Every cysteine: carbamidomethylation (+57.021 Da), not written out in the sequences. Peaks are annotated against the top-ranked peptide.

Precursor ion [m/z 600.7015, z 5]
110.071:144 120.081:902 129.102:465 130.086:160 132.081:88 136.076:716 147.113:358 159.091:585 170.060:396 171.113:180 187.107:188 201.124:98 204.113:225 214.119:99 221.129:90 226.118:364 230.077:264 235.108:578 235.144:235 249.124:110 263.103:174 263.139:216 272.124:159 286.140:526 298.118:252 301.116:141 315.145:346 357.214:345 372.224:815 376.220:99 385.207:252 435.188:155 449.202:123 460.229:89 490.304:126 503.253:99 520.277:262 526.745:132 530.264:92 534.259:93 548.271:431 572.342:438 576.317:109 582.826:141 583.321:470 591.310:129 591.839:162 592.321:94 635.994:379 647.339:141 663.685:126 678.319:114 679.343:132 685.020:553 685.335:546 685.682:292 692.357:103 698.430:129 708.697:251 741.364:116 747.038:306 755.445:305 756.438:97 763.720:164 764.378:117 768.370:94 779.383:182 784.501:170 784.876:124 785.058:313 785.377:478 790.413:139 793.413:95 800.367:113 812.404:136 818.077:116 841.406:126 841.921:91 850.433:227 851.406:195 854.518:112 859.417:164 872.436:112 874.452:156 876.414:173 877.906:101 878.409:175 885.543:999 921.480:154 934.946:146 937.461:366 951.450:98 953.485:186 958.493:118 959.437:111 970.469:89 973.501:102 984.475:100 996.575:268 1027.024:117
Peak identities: {"147.113": "y1", "372.224": "y3", "755.445": "y7", "854.518": "y8", "692.357": "y13^2", "874.452": "y16^2", "953.485": "y18^2", "635.994": "y18^3", "1027.024": "y19^2", "685.020": "y19^3", "708.697": "y20^3", "747.038": "y21^3", "785.058": "y22^3", "818.077": "y23^3", "872.436": "y24^3", "171.113": "b2", "286.140": "b3", "385.207": "b4", "548.271": "b5", "647.339": "b6", "876.414": "b8", "129.102": "y1-H2O", "130.086": "y1-NH3", "530.264": "b5-H2O", "357.214": "a4", "520.277": "a5", "272.124": "int. GDV", "301.116": "int. NDA", "435.188": "int. GDVY", "110.071": "H immonium", "120.081": "F immonium", "136.076": "Y immonium"}
Possible peptides:
#1 LGDVYVNDAFGTAHRAHSSM[Oxidation]VGVNLPQK [0.99]
PTMs: oxidation on M20
Theoretical neutral mass: 2998.4719 Da
Precursor mass error: -0.3 ppm
Share of listed intensity explained: 41%
Bond coverage: 15 of 27
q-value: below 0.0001
Observed mass: 2998.471 Da
Likely interfering peptide: DFSGTSDPFVK, 2+, precursor 600.28. Ions: b2 263.103, y4 490.304, y7 793.413, y8 850.433, y9 937.461

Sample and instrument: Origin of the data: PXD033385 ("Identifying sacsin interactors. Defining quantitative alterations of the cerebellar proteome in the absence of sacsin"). Species listed for the study: Homo sapiens and Mus musculus. Conditions of this sample: strain: C57BL/6; material: cerebellum; genotype: Sacs knockout; extract: whole tissue lysate (8 M urea); method: Orbitrap Exploris 480. Proteolytic enzyme: trypsin. The peptide ions were fragmented by HCD.